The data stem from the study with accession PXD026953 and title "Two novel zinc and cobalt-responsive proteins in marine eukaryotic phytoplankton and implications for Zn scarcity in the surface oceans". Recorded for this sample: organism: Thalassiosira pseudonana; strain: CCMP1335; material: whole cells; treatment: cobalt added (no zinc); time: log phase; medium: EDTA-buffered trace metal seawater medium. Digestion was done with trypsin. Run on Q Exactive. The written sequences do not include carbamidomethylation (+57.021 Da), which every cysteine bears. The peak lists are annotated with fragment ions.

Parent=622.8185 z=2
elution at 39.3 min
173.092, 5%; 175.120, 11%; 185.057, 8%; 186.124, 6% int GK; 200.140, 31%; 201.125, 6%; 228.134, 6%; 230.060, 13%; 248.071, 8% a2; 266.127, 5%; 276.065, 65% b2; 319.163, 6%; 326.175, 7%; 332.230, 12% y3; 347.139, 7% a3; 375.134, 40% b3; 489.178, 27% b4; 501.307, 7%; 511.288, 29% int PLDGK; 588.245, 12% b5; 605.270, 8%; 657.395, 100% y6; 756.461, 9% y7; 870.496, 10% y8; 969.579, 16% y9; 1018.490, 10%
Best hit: CDVNVPLDGKK, very strong
Modified residues: only the fixed ones; Formula: C52H89N15O18S; Theoretical neutral mass: 1243.6231 Da; Intensity explained: 74%; Bond coverage: 5 of 10; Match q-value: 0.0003; Precursor neutral mass: 1243.622 Da; Residues whose order the peaks leave open: C1-D2, P6-D8, G9-K11